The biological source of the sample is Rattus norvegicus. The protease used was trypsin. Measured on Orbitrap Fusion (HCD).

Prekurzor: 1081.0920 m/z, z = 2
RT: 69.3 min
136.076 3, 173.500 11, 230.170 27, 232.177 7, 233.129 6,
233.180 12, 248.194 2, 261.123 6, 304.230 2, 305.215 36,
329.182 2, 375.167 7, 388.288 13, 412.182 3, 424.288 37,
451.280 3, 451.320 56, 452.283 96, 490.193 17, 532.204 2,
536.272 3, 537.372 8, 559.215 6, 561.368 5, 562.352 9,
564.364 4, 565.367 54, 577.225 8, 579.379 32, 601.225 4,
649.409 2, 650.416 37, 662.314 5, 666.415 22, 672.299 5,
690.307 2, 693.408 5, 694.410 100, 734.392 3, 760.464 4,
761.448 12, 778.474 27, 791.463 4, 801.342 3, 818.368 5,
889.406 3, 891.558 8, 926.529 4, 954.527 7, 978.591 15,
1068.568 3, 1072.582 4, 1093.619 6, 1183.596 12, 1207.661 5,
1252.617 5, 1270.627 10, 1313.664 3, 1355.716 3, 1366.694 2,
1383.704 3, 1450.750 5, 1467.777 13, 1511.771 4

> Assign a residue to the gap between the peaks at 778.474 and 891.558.
Measured gap 113.084 versus residue mass 113.084: a match to leucine or isoleucine (L/I).

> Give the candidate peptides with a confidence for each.
[TMTpro]-FLEPYNDSIQAQK[TMTpro]
Confidence in the match: very high
Next best: none in contention

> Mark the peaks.
immonium Y = 136.076; int. PY-CO = 233.129; int. PY = 261.123; whole tag = 305.215; int. SIQ = 329.182; int. PYN = 375.167; a1 = 424.288; y1 = 451.320; b1 = 452.283; int. PYND = 490.193; a2 = 537.372; y2-H2O = 561.368; y2-NH3 = 562.352; b2 = 565.367; int. PYNDS = 577.225; y2 = 579.379; y3 = 650.416; a3 = 666.415; int. PYNDSI = 690.307; b3 = 694.410; y10^2 = 734.392; y4-H2O = 760.464; y4-NH3 = 761.448; y4 = 778.474; b4 = 791.463; y5 = 891.558; a5 = 926.529; b5 = 954.527; y6 = 978.591; b6 = 1068.568; prec-NH3^2 = 1072.582; y7 = 1093.619; b7 = 1183.596; y8 = 1207.661; b8-H2O = 1252.617; b8 = 1270.627; a9 = 1355.716; b9-NH3 = 1366.694; b9 = 1383.704; y10-NH3 = 1450.750; y10 = 1467.777; b10 = 1511.771

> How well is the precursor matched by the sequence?
The calculated m/z equals 1081.0929; accordingly, the error equals -0.8 ppm.

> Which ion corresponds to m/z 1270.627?
That peak, m/z 1270.627, is b8: the first 8 residues (FLEPYNDS), charge 1+.

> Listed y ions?
y1, y2, y3, y4, y5, y6, y7, y8 and y10.